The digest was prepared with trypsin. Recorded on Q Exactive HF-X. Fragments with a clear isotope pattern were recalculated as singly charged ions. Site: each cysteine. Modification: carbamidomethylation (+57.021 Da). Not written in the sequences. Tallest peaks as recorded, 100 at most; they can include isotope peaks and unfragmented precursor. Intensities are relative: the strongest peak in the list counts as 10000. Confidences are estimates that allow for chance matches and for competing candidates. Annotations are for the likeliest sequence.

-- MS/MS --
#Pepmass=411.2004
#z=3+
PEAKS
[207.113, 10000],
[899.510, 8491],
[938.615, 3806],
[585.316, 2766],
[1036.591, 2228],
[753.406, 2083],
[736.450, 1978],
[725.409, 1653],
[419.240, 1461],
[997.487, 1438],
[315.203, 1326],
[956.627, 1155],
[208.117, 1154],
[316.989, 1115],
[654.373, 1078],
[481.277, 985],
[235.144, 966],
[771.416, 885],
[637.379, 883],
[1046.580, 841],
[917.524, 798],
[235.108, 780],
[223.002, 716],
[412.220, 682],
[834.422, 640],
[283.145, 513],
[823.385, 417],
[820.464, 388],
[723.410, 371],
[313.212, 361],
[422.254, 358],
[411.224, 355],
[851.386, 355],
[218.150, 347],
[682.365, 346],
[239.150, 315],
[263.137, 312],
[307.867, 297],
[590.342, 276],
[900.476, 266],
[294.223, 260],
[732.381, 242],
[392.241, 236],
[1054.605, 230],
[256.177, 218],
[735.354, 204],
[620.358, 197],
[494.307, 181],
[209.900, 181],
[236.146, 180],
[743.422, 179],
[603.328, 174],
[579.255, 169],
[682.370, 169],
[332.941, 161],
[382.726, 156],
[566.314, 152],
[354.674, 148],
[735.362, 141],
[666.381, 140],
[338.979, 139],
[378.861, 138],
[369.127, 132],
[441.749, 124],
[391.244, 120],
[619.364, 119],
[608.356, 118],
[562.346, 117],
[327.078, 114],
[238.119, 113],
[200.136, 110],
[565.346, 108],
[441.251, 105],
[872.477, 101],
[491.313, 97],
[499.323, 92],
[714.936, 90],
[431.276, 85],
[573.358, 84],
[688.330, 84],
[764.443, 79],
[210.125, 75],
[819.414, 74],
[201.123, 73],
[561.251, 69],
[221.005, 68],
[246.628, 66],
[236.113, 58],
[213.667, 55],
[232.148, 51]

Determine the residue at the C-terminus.
K (lysine).

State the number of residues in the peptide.
10 residues.

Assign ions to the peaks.
218.150 = y2, 315.203 = y3, 579.255 = y5, 735.354 = y6, 834.422 = y7, 997.487 = y8, 235.108 = b2, 201.123 = y2-NH3, 481.277 = y5-H3PO4, 561.251 = y5-H2O, 637.379 = y6-H3PO4, 736.450 = y7-H3PO4, 899.510 = y8-H3PO4, 1046.580 = y9-H3PO4, 732.381 = b6-H2O, 819.414 = b7-H3PO4, 207.113 = a2, 235.144 = internal YV-CO, 256.177 = internal VR, 263.137 = internal YV, 419.240 = internal YVR, 208.117 = a2 13C, 236.113 = b2 13C, 236.146 = internal YV-CO 13C

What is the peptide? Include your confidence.
SFYVRPS[+79.9663]PAK
ID confidence: firm, 99%

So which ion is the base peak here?
The signal at m/z 207.113 corresponds to a2, namely the first 2 residues (SF), charge 1+, minus CO.

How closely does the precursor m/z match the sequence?
Theoretical m/z = 411.2006, thus error = -0.4 ppm.

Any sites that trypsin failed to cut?
None were missed.

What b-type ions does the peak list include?
b2.